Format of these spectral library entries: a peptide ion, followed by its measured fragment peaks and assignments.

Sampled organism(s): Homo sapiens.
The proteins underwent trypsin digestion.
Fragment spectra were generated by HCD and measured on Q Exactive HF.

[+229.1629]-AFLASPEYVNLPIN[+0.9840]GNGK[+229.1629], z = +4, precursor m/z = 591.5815
110.072;10
119.049;8
120.081;31 <F immonium>
136.076;100 <Y immonium>
155.045;4
155.118;3
157.126;6
167.082;6 <int(SP-H2O)>
172.072;4 <int(GN)>
173.056;4 <int(N[+0.9840]G)>
173.150;5
176.160;4
183.113;6
183.149;53 <int(LP-CO)>
185.092;5 <int(SP)>
186.153;4
188.160;6
199.108;22 <int(PE-CO)>
200.139;9 <int(NL-CO)>
211.144;15 <int(LP)>
214.119;14 <int(VN)>
227.103;52 <int(PE)>
228.135;5 <int(NL)>
230.170;84 <whole tag>
230.177;9
231.123;3
235.144;21 <int(YV-CO)>
256.655;6
263.139;12 <int(YV)>
273.212;17 <a1>
293.113;5 <int(EY)>
296.124;3 <int(SPE-H2O)>
301.207;46 <b1>
308.161;4
311.172;4
313.244;9
314.135;7 <int(SPE)>
315.258;3
326.171;23 <int(PIN[+0.9840])>
327.203;3 <int(VNL)>
343.253;7
344.160;3
351.213;4
362.171;3
376.276;40 <y1>
377.182;10 <int(YVN)>
383.193;4 <int(PIN[+0.9840]G)>
384.297;7
385.742;9
390.166;27 <int(PEY)>
399.739;5
420.281;17 <a2>
433.297;66 <y2>
448.276;95 <b2>
456.262;3
461.240;6
464.261;8
489.234;7 <int(PEYV)>
490.320;17
501.323;4
505.318;4
515.284;4
530.314;11 <y3-NH3>
533.365;21 <a3>
547.340;15 <y3>
561.360;100 <b3>
586.250;5
587.336;15
603.277;9 <int(PEYVN)>
603.404;4
604.362;44 <y4>
604.402;9 <a4>
614.353;4
632.397;92 <b4>
652.386;4
664.386;7
684.351;5
688.366;5
691.434;13 <a5>
701.378;8 <y11-NH3++>
701.419;29 <b5-H2O>
702.360;17 <y5-NH3>
716.361;9 <int(PEYVNL)>
717.448;5
719.389;46 <y5>
719.429;64 <b5>
808.444;4
814.463;4
815.448;4 <y6-NH3>
827.450;4
832.473;10 <y6>
911.516;4
912.506;5 <y7-NH3>
917.530;6 <a7>
927.513;4 <b7-H2O>
929.525;19 <y7>
945.525;48 <b7>
1041.546;6
1080.591;3 <a8>
1108.587;9 <b8>
Chance of being right: 99%

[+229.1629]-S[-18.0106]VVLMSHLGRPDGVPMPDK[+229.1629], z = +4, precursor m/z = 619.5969
110.072;59 <H immonium>
120.081;7
153.102;26
159.092;3
173.150;4
175.119;5
176.160;2
185.092;4 <int(PD-CO)>
186.153;9
188.160;10
197.103;6 <int(SH-CO)>
201.106;18 <int(PM-CO)>
212.103;8
213.087;5 <int(PD)>
225.098;4 <int(SH)>
229.101;5 <int(PM)>
229.167;3
230.170;100 <whole tag>
230.176;6
248.181;10
251.150;3 <int(HL)>
294.681;18 <y3++>
299.192;17 <b1>
301.243;5
329.238;10
358.247;3
359.171;3
370.265;7 <a2>
376.276;84 <y1>
393.784;3
398.260;23 <b2>
407.781;3
426.210;4 <int(GRPD)>
434.237;2
457.315;3
458.281;6
469.279;3
469.333;3 <a3>
474.270;3
483.231;4
483.277;5 <b7++>
491.303;35 <y2>
497.328;37 <b3>
501.948;6 <b12+++>
505.318;8
514.337;9
515.318;8
520.956;7 <b13+++>
532.345;5
539.293;4
544.647;6
554.304;7
570.878;3
571.365;6
582.299;2
587.352;4
588.356;92 <y3>
596.315;4
610.413;34 <b4>
625.367;3
637.865;6 <b10-NH3++>
642.377;4
643.377;16
646.379;6 <b10++>
667.389;7
684.449;6
699.401;8
703.418;2
718.425;5
719.396;8 <y4>
741.453;16 <b5>
752.419;22 <b12++>
755.915;2 <y12++>
756.418;3 <y12++ 13C>
763.384;4
767.433;3
780.433;2
780.930;33 <b13++>
797.532;3
800.490;2 <a6>
804.448;3
807.377;3
807.460;2
810.474;8 <b6-H2O>
816.468;33
828.442;4
828.486;15 <b6>
830.464;12 <b14++>
852.527;4
891.479;5
921.422;2
922.424;3
941.524;2
1022.523;3
1042.575;2
1234.675;3
1274.665;6
1331.690;5
1402.762;11
1474.801;2
Chance of being right: 90%